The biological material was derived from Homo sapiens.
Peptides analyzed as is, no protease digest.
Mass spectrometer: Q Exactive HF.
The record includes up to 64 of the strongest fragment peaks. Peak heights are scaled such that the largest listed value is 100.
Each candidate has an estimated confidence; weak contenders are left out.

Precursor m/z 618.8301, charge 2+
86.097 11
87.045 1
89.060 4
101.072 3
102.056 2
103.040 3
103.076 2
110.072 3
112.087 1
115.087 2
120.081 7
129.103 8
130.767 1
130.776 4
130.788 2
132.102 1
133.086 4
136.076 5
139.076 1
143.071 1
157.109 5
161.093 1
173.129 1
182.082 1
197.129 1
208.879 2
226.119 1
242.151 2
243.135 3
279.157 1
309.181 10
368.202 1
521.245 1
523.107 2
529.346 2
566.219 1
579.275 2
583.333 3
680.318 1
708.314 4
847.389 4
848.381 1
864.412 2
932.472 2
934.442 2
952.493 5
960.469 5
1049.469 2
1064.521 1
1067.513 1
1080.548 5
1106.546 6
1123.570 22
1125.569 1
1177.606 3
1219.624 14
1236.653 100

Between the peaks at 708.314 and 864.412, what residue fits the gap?
That is a gap of 156.098, so it matches arginine (R) (residue mass 156.101).

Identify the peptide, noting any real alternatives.
RQYMERLQL (0.99)

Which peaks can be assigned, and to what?
- 132.102: y(1)
- 529.346: y(4)
- 952.493: y(7)
- 1080.548: y(8)
- 579.275: b(4)
- 708.314: b(5)
- 864.412: b(6)
- 242.151: y(2)-H2O
- 243.135: y(2)-NH3
- 847.389: b(6)-NH3
- 960.469: b(7)-NH3
- 680.318: a(5)
- 1236.653: precursor
- 86.097: Imm-L/I
- 101.072: Imm-Q
- 102.056: Imm-E
- 112.087: Imm-R-NH3
- 136.076: Imm-Y

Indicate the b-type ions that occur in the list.
b4, b5 and b6.

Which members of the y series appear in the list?
y1, y4, y7 and y8.

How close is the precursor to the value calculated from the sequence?
Calculated m/z 618.8295 implies an error of +0.9 ppm.